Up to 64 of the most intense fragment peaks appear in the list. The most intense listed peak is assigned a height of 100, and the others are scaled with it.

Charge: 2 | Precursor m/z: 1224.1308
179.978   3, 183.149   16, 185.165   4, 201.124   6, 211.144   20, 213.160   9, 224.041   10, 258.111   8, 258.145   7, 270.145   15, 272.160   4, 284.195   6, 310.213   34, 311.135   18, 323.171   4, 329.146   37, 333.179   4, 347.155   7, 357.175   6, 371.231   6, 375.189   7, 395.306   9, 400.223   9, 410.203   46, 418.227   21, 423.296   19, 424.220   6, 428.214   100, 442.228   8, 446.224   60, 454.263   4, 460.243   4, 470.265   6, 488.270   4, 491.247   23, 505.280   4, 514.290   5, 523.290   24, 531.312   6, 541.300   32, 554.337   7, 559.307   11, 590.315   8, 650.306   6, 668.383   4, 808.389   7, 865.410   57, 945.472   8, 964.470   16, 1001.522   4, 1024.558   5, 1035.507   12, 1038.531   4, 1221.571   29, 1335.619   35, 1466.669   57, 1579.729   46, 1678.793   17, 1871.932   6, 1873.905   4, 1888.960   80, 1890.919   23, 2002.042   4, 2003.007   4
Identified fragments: y3 (333.179) | y5 (491.247) | y6 (590.315) | y8 (808.389) | y9 (865.410) | y10 (964.470) | y11 (1035.507) | y13 (1221.571) | y14 (1335.619) | y15 (1466.669) | y16 (1579.729) | y17 (1678.793) | y19 (1888.960) | y20 (2002.042) | y20^2 (1001.522) | b4 (347.155) | b5 (446.224) | b6 (559.307) | y2-H2O (258.145) | y19-NH3 (1871.932) | b4-H2O (329.146) | b5-H2O (428.214) | b6-H2O (541.300) | a5 (418.227) | a6 (531.312) | int(IP-CO) (183.149) | int(VI-CO) (185.165) | int(TV) (201.124) | int(IP) (211.144) | int(VI) (213.160) | int(GEA) (258.111) | int(VIP) (310.213) | int(GEAV) (357.175) | int(SSTV) (375.189) | int(VIPI) (423.296) | int(PIVIM) (554.337) | int(PIVIMN) (668.383)
Best match: ASSTVIPIVIMNGEAVGSMVSAGEK (near certain, 99%)
Modified residues: none; Error: +0.9 ppm; Bonds covered: 15 of 24; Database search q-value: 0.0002; Taxon: Bacillus subtilis; Precursor neutral mass: 2446.247 Da; Order not shown by the fragments: A1-T4, P7-I8, G13-E14, S18-M19, S21-A22, G23-K25

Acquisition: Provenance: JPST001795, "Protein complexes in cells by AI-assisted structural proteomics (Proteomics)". This one is from Bacillus subtilis subsp. subtilis str. 168. In-cell crosslinking mass spectrometry (DSSO crosslinker) and co-fractionation mass spectrometry were combined to identify protein–protein interactions in Bacillus subtilis 168. The interactions were then modelled with AlphaFold-Multimer. A whole-cell label-free proteome of untreated cells was used to estimate protein abundance. Sample conditions: strain: 168. The protein sample was treated with trypsin for digestion. Which instrument? Q Exactive.